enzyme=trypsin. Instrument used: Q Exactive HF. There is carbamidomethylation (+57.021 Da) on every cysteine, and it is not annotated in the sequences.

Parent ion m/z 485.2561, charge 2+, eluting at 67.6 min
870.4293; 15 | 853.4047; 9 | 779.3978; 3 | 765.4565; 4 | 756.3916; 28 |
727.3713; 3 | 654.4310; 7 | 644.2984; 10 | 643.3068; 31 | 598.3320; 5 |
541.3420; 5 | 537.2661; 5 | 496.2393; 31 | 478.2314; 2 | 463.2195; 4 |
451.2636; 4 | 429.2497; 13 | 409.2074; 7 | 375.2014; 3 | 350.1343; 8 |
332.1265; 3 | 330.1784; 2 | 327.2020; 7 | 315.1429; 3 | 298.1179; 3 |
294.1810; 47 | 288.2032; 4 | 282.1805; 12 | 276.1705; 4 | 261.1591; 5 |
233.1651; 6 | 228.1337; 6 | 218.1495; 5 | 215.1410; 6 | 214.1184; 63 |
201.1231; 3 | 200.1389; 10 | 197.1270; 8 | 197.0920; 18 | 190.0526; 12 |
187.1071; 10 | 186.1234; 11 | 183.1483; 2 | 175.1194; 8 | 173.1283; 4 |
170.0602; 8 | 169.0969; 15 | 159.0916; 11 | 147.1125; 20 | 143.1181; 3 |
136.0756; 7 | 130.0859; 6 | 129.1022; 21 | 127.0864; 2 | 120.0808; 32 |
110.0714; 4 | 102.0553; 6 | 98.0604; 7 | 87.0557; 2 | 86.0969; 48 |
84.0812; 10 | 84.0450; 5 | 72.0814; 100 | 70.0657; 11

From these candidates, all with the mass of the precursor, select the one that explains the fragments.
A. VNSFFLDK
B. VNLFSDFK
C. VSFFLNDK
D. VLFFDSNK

Answer: B
Matched b and y ion counts: 4 for A, 9 for B, 3 for C and 4 for D.

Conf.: 0.99
Peak assignments:
72.08  imm V
84.08  imm K-NH3
86.10  imm L/I
87.06  imm N
120.08  imm F
129.10  y1-H2O+
130.09  y1-NH3+
147.11  y1+
186.12  a2+
197.09  b2-NH3+
200.14  int(NL-CO)
214.12  b2+
228.13  int(NL)
233.17  int(LF-CO)
261.16  int(LF)
276.17  y2-H2O+
294.18  y2+
327.20  b3+
350.13  int(FSD)
375.20  int(NLF)
409.21  y3+
463.22  int(LFSD)
478.23  y4-H2O+
496.24  y4+
643.31  y5+
756.39  y6+
853.40  y7-NH3+
870.43  y7+